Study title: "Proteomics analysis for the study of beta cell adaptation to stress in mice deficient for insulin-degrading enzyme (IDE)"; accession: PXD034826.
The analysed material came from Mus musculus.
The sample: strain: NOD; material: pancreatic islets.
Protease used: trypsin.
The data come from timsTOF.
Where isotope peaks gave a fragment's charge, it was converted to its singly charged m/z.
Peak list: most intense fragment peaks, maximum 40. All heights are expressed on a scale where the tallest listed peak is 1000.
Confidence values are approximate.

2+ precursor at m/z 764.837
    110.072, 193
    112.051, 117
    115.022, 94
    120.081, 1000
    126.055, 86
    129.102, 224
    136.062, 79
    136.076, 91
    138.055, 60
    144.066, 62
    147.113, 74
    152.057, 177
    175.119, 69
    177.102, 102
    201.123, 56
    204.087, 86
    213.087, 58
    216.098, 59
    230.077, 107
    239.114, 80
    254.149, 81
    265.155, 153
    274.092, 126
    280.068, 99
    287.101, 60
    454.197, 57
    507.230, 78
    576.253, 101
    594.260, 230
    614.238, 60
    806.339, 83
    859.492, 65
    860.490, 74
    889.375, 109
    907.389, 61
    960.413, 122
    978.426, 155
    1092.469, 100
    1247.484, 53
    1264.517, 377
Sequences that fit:
* HTGPNSPDTANDGFV: 99%
Calculated monoisotopic mass: 1527.6590 Da
Bond coverage: 8 of 14
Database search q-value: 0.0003
Measured neutral mass: 1527.659 Da
Peptide ends: one end was not made by the enzyme
Residues the ladder does not order: H1-T2, G3-N5, P7-D8, D12-G13, F14-V15
Ion assignments: [(265.155, "y2+"), (239.114, "b2+"), (507.230, "b5+"), (594.260, "b6+"), (806.339, "b8+"), (907.389, "b9+"), (454.197, "b9++"), (978.426, "b10+"), (1092.469, "b11+"), (1264.517, "b13+"), (576.253, "b6-H2O+"), (889.375, "b9-H2O+"), (960.413, "b10-H2O+"), (1247.484, "b13-NH3+"), (213.087, "int(PD)"), (230.077, "int(ND)"), (287.101, "int(NDG)"), (614.238, "int(PDTAND)"), (110.072, "Imm-H"), (120.081, "Imm-F")]